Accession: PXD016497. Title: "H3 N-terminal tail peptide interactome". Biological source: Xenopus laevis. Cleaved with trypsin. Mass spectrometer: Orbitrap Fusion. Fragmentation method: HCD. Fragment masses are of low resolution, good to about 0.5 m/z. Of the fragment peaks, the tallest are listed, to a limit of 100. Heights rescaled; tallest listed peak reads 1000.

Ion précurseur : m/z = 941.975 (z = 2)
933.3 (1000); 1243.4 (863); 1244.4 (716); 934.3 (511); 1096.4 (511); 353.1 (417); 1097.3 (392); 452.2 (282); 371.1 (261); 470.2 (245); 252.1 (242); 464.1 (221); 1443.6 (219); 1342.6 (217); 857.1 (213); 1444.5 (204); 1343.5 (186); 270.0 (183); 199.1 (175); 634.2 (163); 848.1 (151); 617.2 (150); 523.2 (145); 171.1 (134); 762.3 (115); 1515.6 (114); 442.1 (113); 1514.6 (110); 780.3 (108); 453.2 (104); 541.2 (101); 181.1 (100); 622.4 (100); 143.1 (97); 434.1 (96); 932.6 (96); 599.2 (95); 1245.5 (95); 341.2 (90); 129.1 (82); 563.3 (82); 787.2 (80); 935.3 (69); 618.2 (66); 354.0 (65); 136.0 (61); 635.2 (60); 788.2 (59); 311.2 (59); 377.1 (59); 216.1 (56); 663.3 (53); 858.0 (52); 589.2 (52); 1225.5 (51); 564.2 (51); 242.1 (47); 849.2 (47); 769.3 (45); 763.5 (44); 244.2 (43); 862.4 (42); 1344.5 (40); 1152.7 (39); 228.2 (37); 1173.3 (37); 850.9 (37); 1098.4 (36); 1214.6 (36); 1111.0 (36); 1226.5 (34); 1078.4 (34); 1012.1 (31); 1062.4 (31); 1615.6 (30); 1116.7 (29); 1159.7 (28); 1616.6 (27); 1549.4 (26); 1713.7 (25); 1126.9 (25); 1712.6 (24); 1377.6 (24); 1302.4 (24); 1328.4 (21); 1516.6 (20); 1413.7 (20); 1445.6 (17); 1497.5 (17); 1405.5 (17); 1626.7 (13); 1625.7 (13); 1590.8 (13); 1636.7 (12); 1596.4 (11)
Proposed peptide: AVPTATVFYPSDAVSTEK
Assignment confidence: 99%
Modifications: none; Formula: C85H131N19O29; Monoisotopic mass: 1881.9360 Da; Explained intensity: 63%; Measured neutral mass: 1881.935 Da
Assigned peaks: y1-18 129.1, Imm-Y 136.0, a2 143.1, b2 171.1, a4 341.2, y3 377.1, y4 464.1, b6-18 523.2, b6 541.2, y5 563.3, y6-17 617.2, y6-17 13C 618.2, y11^2 or b7-18 622.4, y6 634.2, y6 13C 635.2, b8-18 769.3, y16-18^2 848.1, y16^2 857.1, y9 933.3, y9 13C 934.3, y10-18 1078.4, y10 1096.4, y10 13C 1097.3, y11-18 1225.5, y11 1243.4, y11 13C 1244.4, y12 1342.6, y12 13C 1343.5, y13 1443.6, y13 13C 1444.5, y14 1514.6, y14 13C 1515.6, y15 1615.6, y15 13C 1616.6, y16 1712.6, y16 13C 1713.7